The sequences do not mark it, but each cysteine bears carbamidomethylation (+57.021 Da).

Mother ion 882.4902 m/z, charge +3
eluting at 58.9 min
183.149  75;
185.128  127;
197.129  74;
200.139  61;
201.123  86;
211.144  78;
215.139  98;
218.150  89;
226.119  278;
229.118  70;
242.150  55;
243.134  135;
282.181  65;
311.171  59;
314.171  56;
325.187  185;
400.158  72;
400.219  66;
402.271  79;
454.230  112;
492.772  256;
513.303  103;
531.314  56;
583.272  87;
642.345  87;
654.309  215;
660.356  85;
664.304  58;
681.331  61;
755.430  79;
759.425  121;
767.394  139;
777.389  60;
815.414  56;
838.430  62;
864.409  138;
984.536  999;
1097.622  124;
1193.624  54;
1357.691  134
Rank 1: GNNNPLALKEAALELLPQVEEAIAK
Reliability: 0.90
Molecular formula: C117H197N31O38
Precursor error: +2.0 ppm
Cleavages seen: 10 of 24
Source protein: DUF2797 domain-containing protein (VSAL_II0658, B6ERS8)
Position in protein: 176-200
Precursor neutral mass: 2644.449 Da
Order taken from the database: G1-N4, P5-A7, L8-A12, L13-L15, P17-Q18, A22-I23, A24-K25
Peak assignments:
218.150 y2
402.271 y4
531.314 y5
660.356 y6
759.425 y7
984.536 y9
492.772 y9 2+
1097.622 y10
400.158 b4
681.331 b7
1193.624 b12
200.139 y2-H2O
201.123 y2-NH3
513.303 y5-H2O
642.345 y6-H2O
664.304 b7-NH3
777.389 b8-NH3
183.149 internal PL-CO
185.128 internal LA
211.144 internal PL
215.139 internal LE-CO
226.119 internal PQ
229.118 internal VE
243.134 internal LE
282.181 internal PLA
314.171 internal ALE
325.187 internal NPL
400.219 internal KEAA
454.230 internal PQVE
583.272 internal PQVEE
654.309 internal PQVEEA

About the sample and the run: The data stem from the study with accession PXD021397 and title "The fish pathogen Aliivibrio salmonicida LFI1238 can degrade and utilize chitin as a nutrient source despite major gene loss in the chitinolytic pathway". Sample source (organism): Aliivibrio salmonicida LFI1238. Experimental condition: strain: LFI1238; medium: minimal medium with 1% beta-chitin as sole carbon source; time: mid-exponential phase. Digest: trypsin. Instrument: Q Exactive, HCD.